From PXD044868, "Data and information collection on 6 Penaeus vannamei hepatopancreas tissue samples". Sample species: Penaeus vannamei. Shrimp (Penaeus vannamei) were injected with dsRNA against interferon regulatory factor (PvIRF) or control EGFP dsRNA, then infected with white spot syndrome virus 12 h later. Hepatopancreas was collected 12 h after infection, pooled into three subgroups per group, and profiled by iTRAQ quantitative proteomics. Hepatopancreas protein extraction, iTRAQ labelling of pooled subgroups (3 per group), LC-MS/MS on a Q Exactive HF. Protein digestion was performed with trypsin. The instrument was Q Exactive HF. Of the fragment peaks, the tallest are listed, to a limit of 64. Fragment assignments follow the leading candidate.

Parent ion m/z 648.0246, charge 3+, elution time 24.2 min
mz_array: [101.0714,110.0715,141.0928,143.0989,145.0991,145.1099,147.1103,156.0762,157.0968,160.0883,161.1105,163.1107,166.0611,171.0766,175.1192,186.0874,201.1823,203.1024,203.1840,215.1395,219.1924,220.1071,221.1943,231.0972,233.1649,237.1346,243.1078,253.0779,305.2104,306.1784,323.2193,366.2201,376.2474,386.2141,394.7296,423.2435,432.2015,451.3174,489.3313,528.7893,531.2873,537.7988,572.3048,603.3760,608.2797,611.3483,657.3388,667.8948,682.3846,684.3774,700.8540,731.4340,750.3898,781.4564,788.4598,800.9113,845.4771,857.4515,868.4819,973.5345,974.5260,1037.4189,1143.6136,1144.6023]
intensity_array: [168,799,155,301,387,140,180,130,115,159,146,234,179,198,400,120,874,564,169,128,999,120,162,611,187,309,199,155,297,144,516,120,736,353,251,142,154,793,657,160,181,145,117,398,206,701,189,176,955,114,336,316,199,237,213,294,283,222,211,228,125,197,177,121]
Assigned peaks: 451.32 -> y1 +K[iTRAQ8plex], 611.35 -> y2 +C[Carbamidomethyl], 306.18 -> y2^2+, 682.38 -> y3 +A, 781.46 -> y4 +V, 868.48 -> y5 +S, 376.25 -> b1 +[iTRAQ8plex]-A, 489.33 -> b2 +I, 603.38 -> b3 +N, 731.43 -> b4 +Q, 788.46 -> b5 +G, 845.48 -> b6 +G, 973.53 -> b7 +Q, 1143.61 -> b9-18, 243.11 -> internal QGG, 101.07 -> imm. Q, 305.21 -> cleaved tag
Proposed peptide: [iTRAQ8plex]-AINQGGQTSVAC[Carbamidomethyl]K[iTRAQ8plex]
Conf.: 0.99
Other possibilities: n/a
Modified residues: an iTRAQ 8-plex tag on the N-terminus, carbamidomethylation on C12 and an iTRAQ 8-plex tag on K13; Precursor error: -2.2 ppm; Intensity explained: 35%; Bonds covered: 12 of 12; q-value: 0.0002; Precursor neutral mass: 1941.052 Da; Residues the ladder does not order: none